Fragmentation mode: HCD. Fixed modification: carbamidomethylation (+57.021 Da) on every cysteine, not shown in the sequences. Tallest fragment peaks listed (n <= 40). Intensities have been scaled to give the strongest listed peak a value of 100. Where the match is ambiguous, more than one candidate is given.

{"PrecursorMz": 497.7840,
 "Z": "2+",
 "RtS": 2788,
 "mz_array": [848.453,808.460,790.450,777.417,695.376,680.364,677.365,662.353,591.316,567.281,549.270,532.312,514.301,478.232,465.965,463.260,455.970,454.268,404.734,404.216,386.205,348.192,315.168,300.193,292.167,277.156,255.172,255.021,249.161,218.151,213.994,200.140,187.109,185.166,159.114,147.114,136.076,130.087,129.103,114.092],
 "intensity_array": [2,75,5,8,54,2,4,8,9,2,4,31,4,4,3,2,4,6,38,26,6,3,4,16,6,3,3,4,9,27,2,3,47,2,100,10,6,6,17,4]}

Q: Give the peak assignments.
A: y1 +K (147.114) | y2 +A (218.151) | y4 +GE (404.216) | y5 +K (532.312) | y6 +Y (695.376) | y6^2 (348.192) | y7 +L (808.460) | y7^2 (404.734) | y8^2 +V (454.268) | b2 +SV (187.109) | b3 +L (300.193) | b4 +Y (463.260) | b7 +KGE (777.417) | b8 +A (848.453) | y1-18 (129.103) | y1-17 (130.087) | y2-18 (200.140) | y4-18 (386.205) | y5-18 (514.301) | y6-18 (677.365) | y7-18 (790.450) | a2 (159.114) | int LY-28 (249.161) | int LY (277.156) | int YK (292.167) | int KGE (315.168) | int YKGE (478.232) | imm. Y (136.076)

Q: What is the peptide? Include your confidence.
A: SVLYKGEAK
Assignment confidence: 99%